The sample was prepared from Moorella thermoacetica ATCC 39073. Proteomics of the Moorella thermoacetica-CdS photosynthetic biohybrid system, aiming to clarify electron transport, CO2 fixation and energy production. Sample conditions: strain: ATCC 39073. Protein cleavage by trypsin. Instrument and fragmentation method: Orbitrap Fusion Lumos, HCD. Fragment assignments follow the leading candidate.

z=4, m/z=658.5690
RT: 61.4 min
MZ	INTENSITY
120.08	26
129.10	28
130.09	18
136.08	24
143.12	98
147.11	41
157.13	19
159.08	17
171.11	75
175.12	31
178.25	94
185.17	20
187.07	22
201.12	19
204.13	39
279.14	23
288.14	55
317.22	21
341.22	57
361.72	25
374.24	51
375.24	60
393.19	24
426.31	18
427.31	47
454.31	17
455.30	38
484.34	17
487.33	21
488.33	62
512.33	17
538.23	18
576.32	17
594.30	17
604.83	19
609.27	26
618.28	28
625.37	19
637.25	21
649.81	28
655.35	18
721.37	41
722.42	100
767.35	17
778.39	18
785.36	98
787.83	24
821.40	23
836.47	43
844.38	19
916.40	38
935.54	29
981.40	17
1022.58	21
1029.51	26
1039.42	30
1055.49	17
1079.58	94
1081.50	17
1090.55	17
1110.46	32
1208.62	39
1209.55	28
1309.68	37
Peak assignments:
147.11 → y1
625.37 → y5
722.42 → y6
361.72 → y6(2+)
836.47 → y7
935.54 → y8
1022.58 → y9
1079.58 → y10
1208.62 → y11
604.83 → y11(2+)
1309.68 → y12
655.35 → y12(2+)
171.11 → b2
609.27 → b6
129.10 → y1-H2O
130.09 → y1-NH3
143.12 → a2
Peptide: VAEGDHVEAGDELTEGSVNPHDLLK
Conf.: 0.90
Could also be: -
Mass error: +0.3 ppm